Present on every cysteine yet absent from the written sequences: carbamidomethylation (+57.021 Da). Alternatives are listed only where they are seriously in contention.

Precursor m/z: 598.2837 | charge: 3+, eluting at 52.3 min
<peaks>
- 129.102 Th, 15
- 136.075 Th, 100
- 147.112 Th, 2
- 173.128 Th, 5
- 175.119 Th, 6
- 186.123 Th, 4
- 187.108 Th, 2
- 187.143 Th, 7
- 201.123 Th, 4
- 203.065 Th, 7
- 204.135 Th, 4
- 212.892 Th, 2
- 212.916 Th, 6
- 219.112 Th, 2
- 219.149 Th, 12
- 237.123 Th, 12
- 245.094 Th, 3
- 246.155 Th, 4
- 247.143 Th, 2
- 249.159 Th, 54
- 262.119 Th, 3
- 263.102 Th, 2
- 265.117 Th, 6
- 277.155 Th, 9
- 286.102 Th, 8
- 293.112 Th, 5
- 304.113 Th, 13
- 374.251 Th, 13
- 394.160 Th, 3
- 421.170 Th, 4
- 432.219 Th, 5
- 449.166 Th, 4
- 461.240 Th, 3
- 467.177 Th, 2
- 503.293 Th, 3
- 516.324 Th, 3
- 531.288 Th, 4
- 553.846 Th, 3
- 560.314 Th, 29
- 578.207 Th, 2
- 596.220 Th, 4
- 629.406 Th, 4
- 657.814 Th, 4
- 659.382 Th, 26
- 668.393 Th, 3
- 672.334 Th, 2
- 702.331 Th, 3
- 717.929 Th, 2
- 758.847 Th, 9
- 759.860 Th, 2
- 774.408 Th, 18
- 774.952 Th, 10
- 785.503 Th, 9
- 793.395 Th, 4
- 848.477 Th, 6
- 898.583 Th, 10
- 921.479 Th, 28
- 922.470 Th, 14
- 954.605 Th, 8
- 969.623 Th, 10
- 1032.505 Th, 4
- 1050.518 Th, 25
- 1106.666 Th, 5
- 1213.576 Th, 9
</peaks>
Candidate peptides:
1. YLSDTYEFDVGEARK - 0.99
Mods: none
Mass error: -1.3 ppm
Bond coverage: 11 of 14
From protein: Tr-type G domain-containing protein (DPMN_107685, A0A9D4K7C8)
Location: 628-642
Precursor neutral mass: 1791.829 Da
What each peak is:
136.075  imm(Y)
249.159  a2
560.314  y5
921.479  y8
659.382  y6
1050.518  y9
774.408  y7
129.102  y1-H2O
374.251  y3
304.113  int SDT
237.123  int TY-CO
758.847  y13++
277.155  b2
1213.576  y10
286.102  int SDT-H2O
203.065  int SD
265.117  int TY
293.112  int YE
173.128  int LS-CO
201.123  int LS
1032.505  y9-H2O
657.814  y11++
503.293  y4
461.240  y8++
394.160  int TYE
263.102  int FD
467.177  int SDTY
147.112  y1
Probably co-isolated: VFNVTQHALGVIVNKR (3+, m/z 599.02): y1 175.119, b2 247.143, y4 516.324, y5 629.406, y7 785.503, y8 898.583, y9 969.623

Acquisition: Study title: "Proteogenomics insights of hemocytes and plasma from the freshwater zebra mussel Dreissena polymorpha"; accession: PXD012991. The sample is from Dreissena polymorpha. The digest was prepared with trypsin. Instrument of acquisition: Q Exactive.